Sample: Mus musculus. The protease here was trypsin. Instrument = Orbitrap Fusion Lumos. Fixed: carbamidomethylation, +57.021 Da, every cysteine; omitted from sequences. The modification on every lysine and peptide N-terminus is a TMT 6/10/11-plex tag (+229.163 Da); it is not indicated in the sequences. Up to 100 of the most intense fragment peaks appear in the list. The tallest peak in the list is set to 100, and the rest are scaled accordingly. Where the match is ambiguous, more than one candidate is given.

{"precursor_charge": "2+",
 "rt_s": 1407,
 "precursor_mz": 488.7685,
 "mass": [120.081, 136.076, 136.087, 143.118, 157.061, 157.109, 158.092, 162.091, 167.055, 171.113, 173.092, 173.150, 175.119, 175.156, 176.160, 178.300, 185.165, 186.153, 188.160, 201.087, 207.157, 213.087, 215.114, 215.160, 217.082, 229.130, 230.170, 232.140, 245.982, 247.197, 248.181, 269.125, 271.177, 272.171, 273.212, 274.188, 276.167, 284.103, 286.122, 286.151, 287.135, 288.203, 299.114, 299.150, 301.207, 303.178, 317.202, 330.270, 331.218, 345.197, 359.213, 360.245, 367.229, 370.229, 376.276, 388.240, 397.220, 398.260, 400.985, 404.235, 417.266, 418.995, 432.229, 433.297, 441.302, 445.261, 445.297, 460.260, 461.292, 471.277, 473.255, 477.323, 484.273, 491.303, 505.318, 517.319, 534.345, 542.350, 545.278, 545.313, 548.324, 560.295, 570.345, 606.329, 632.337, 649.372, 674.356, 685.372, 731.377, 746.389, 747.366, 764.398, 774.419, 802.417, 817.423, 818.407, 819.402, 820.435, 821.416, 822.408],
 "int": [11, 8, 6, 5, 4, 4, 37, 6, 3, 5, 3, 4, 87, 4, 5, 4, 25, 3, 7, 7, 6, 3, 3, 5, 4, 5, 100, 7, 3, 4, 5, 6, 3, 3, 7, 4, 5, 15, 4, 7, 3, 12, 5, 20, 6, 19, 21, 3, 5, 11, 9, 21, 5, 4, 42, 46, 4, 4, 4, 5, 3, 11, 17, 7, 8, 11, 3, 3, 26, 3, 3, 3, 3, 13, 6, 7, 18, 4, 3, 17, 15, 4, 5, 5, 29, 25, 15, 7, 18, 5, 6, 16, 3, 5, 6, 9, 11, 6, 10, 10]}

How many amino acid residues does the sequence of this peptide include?
Length: 7 residues.

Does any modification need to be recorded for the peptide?
No, none.

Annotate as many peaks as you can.
y1	175.119
y3	303.178
y6	632.337
b1	345.197
b2	432.229
b3	545.313
b4	674.356
b5	731.377
b6	802.417
y1-H2O	157.109
y1-NH3	158.092
y2-NH3	229.130
y3-NH3	286.151
a1	317.202
a2	404.235
a3	517.319
a6	774.419
cleaved tag	230.170

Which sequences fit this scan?
DSLEGAR (prob. 0.95)